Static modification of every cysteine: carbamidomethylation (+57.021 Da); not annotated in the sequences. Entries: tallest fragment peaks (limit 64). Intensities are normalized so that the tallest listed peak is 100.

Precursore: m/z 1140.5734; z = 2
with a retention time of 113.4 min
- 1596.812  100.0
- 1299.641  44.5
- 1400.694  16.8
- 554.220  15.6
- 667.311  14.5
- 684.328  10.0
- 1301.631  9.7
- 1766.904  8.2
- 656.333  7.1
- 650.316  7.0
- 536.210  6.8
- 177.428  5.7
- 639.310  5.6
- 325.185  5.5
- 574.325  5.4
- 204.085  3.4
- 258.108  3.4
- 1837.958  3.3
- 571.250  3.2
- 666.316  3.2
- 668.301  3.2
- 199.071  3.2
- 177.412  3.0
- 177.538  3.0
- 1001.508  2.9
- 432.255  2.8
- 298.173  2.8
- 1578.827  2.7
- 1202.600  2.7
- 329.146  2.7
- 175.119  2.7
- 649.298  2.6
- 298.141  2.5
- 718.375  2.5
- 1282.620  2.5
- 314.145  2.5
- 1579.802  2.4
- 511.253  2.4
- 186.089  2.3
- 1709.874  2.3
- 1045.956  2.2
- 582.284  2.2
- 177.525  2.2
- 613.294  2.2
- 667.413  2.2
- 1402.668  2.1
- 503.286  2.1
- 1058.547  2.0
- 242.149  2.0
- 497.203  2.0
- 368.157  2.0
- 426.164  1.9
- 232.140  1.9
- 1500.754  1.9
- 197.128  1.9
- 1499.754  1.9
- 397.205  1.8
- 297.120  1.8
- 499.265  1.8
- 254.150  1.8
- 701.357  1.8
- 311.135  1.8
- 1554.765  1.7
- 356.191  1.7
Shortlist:
#1 NAAGEAGLPVTPGSGPWGSAASLGR, 99%
Mods: none
Formula: C98H154N30O33
Calculated monoisotopic mass: 2279.1295 Da
Precursor mass error: +1.2 ppm
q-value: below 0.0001
From protein: Proline-rich transmembrane protein 3 (Prrt3, Q6PE13)
Taxon: Mus musculus
Fragment ions:
175.12 y(1)
186.09 b(2)
197.13 int(PV)
232.14 y(2)
242.15 int(AGL)
258.11 int(AGE)
297.12 b(4)-NH3
298.17 int(PVT)
314.15 b(4)
329.15 int(AAGE)
426.16 b(5)-NH3
432.26 y(4)
497.20 b(6)-NH3
503.29 y(5)
554.22 b(7)-NH3
571.25 b(7)
574.33 y(6)
650.32 y(14)++
656.33 a(8)
666.32 b(8)-H2O
667.31 b(8)-NH3
684.33 b(8)
701.36 y(8)-NH3
718.38 y(8)
1001.51 y(10)
1058.55 y(11)
1202.60 y(13)
1282.62 y(14)-NH3
1299.64 y(14)
1400.69 y(15)
1499.75 y(16)
1500.75 y(16) M+1
1578.83 y(17)-H2O
1579.80 y(17)-NH3
1596.81 y(17)
1709.87 y(18)
1766.90 y(19)
1837.96 y(20)

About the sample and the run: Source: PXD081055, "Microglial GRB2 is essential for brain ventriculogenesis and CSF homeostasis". Sample: Mus musculus. Conditions of this sample: material: whole brain; genotype: wild type (Grb2 fl/fl control). The proteins were cleaved with trypsin. The peptide ions were fragmented by HCD; the mass spectrometer was Q Exactive Plus.